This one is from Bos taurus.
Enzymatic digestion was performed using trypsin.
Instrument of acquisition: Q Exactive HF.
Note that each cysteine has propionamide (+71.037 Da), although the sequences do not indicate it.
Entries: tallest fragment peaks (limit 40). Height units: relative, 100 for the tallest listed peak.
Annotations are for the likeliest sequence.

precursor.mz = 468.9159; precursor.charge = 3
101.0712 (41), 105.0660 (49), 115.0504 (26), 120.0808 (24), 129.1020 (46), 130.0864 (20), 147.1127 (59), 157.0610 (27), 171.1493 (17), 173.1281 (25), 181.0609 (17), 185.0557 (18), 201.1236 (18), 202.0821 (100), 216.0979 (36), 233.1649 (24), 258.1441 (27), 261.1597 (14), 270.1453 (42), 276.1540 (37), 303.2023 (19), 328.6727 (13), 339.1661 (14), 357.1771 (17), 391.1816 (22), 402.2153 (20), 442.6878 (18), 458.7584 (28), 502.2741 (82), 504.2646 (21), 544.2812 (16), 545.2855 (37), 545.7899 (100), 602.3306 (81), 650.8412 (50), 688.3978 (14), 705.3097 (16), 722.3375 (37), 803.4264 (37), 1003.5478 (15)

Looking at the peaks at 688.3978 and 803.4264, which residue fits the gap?
Difference 115.0286, in line with aspartate (D) (residue mass 115.0269).

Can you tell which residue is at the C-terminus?
Lysine, symbol K.

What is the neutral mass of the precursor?
A neutral mass of 1403.726 Da follows from (m/z − 1.00728) × 3.

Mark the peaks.
m/z 147.1127: y1
m/z 303.2023: y3
m/z 688.3978: y6
m/z 803.4264: y7
m/z 402.2153: y7 2+
m/z 458.7584: y8 2+
m/z 1003.5478: y9
m/z 502.2741: y9 2+
m/z 545.7899: y10 2+
m/z 602.3306: y11 2+
m/z 202.0821: b2
m/z 129.1020: y1-H2O
m/z 130.0864: y1-NH3
m/z 650.8412: y12-NH3 2+
m/z 185.0557: b2-NH3
m/z 173.1281: int LS-CO
m/z 201.1236: int LS
m/z 101.0712: immonium Q

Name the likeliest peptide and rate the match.
- SNLSSLDKQEGVK: confident